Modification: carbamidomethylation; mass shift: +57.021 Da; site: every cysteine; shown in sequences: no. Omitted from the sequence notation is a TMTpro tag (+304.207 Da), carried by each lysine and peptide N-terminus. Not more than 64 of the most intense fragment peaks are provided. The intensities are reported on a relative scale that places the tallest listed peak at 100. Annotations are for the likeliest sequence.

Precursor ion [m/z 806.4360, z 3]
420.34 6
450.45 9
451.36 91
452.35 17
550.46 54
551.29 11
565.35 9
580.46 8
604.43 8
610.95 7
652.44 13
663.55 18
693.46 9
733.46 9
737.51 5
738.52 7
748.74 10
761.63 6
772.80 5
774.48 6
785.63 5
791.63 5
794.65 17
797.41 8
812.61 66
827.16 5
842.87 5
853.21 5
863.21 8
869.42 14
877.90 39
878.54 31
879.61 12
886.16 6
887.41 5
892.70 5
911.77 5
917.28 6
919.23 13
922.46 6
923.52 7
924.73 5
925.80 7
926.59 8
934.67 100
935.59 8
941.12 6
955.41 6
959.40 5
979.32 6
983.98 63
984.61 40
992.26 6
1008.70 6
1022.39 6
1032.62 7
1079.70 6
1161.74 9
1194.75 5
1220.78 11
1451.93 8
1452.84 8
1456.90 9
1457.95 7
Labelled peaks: 451.36 (y_1 +K), 550.46 (y_2 +V), 663.55 (y_3 +L), 794.65 (y_4 +M), 923.52 (y_5 +E), 565.35 (b_2 +FL), 652.44 (b_3 +S), 878.54 (b_5 +PE), 1220.78 (b_8 +ENV), 610.95 (b_8^2+), 812.61 (b_11^2+ +CNE), 877.90 (b_12^2+ +M), 934.67 (b_13^2+ +L), 983.98 (b_14^2+ or y_14^2+), 551.29 (y_2 M+1), 879.61 (b_5 M+1)
Leading candidate: FLSPEENVCNEMLVK
Confidence: 99%
Other candidates: n/a
Mods: only the fixed ones | Elemental formula: C94[13C]14H175N21[15N]4O32S2 | Monoisotopic mass: 2416.2627 Da | Error: +9.7 ppm | Explained intensity: 59% | Bonds covered: 9 of 14 | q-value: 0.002 | Source protein: Polyamine-transporting ATPase 13A3 (ATP13A3, Q9H7F0) | Organism: Homo sapiens

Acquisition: Sample species: Homo sapiens. The sample: strain: Ramos; material: cells. For digestion, trypsin was used. Fragmentation was carried out by CID. Fragments were measured at unit resolution, so match them within 0.5 m/z.